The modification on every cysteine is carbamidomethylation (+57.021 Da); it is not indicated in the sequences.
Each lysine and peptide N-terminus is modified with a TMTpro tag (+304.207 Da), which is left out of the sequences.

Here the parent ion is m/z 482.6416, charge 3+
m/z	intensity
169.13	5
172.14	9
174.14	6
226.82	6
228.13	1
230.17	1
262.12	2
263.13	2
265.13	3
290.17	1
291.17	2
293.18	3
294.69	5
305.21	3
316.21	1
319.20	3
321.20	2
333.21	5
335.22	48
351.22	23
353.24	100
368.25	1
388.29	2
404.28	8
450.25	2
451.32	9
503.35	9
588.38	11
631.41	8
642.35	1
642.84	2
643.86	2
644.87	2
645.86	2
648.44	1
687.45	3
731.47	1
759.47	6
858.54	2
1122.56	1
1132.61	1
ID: VVQQVHK, probability 0.99
Modified residues: only the fixed ones | Elemental formula: C53[13C]14H114N14[15N]4O16 | Precursor error: +1.3 ppm | Bonds covered: 6 of 6 | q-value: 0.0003 | Observed mass: 1444.903 Da
Identified fragments:
294.69	y2²⁺
305.21	intact tag
404.28	b1
451.32	y1
503.35	b2
588.38	y2
631.41	b3
687.45	y3
731.47	a4
759.47	b4
858.54	b5

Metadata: Protease used: trypsin. Mass spectrometer: Orbitrap Fusion Lumos.